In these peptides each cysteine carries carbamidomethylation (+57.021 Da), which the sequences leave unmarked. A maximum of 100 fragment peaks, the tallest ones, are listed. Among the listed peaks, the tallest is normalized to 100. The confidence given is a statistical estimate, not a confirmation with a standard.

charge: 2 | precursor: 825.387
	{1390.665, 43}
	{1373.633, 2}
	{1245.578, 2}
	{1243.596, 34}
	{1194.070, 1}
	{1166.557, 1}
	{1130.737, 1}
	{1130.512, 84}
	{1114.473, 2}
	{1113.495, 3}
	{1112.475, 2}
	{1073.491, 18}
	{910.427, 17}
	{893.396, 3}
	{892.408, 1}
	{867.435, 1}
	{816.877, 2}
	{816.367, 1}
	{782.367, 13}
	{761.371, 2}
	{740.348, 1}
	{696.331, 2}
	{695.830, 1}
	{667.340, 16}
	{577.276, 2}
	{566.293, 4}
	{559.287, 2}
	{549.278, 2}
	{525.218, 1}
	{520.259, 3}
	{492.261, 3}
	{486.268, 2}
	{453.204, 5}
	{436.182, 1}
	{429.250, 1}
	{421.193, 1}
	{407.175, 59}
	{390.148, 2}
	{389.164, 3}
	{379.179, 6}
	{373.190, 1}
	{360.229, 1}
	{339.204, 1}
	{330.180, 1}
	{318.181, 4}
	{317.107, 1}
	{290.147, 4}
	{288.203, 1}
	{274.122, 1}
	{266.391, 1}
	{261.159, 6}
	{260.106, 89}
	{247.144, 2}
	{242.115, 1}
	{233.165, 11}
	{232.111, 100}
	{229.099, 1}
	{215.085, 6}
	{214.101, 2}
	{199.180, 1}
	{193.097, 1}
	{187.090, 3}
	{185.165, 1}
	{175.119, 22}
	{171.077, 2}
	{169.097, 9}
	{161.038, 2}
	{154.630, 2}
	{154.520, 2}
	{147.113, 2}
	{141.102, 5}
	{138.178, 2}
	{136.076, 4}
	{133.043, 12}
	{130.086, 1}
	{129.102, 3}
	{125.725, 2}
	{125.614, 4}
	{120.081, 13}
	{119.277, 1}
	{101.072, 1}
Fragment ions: {"y1 +R": 175.119, "y2 +D": 290.147, "y4 +LY": 566.293, "y5 +T": 667.340, "y6 +D": 782.367, "y7 +Q": 910.427, "y8 +Y": 1073.491, "y9 +G": 1130.512, "y10 +L": 1243.596, "y11 +F": 1390.665, "y11++": 695.830, "b2 +CV": 260.106, "b3 +F": 407.175, "b4 +L": 520.259, "b5 +G": 577.276, "b6 +Y": 740.348, "y3-NH3": 436.182, "y7-H2O": 892.408, "y7-NH3": 893.396, "y9-NH3": 1113.495, "y11-NH3": 1373.633, "b3-H2O": 389.164, "a1": 133.043, "a2": 232.111, "a3": 379.179, "a4": 492.261, "precursor-NH3++": 816.877, "int FL-CO": 233.165, "int VF": 247.144, "int FL": 261.159, "int FLG": 318.181, "int VFL": 360.229, "Q immonium": 101.072, "F immonium": 120.081, "Y immonium": 136.076, "y11++ 13C": 696.331}
Top hit: CVFLGYQDTLYDR
Certainty: firm
Modified residues: only the fixed ones
Formula: C74H108N18O23S
Cleavages seen: 10 of 12
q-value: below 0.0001
Species: Marchantia polymorpha
Measured neutral mass: 1648.759 Da
Residues whose order the peaks leave open: C1-V2, L10-Y11

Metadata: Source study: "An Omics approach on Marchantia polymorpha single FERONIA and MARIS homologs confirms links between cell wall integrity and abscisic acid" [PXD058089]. Taxonomy: Marchantia polymorpha. Sample conditions: run type: fraction series; material: thallus with rhizoids; pooled conditions: Tak-1, Tak-2, Mpfer-1, Mpmri-1; extract: strong cation exchange fractionation; fraction: SCX fraction 8. Protease: trypsin. Precursors were fragmented using HCD; instrument: Q Exactive Plus.